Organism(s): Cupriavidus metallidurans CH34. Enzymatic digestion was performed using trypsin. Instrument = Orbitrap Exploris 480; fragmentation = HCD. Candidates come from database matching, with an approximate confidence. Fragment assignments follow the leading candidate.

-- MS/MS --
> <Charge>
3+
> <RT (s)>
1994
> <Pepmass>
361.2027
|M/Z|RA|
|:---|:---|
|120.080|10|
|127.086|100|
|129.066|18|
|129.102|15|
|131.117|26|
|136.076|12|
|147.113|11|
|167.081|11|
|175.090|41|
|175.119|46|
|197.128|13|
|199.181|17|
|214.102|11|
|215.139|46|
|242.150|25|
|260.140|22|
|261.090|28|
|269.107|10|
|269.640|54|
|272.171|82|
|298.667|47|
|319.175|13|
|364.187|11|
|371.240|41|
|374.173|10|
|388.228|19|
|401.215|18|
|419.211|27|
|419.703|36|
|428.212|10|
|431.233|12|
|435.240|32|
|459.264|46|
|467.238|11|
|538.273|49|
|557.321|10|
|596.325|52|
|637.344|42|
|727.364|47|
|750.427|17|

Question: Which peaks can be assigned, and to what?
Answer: y1 +R (175.119), y3 +NV (388.228), y4 +A (459.264), y5 +H (596.325), y5(2+) (298.667), y6 +M (727.364), y6(2+) (364.187), y7(2+) +Q (428.212), y7-17(2+) (419.703), a2 (199.181)

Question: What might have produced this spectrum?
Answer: ILQMHANVR
Assignment confidence: very high, 99%
Close rivals: none close

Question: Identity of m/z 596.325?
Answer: Assignment for m/z 596.325: y5, i.e. the last 5 residues (HANVR), charge 1+.

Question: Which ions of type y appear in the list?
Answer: y1, y3, y4, y5, y6 and y7.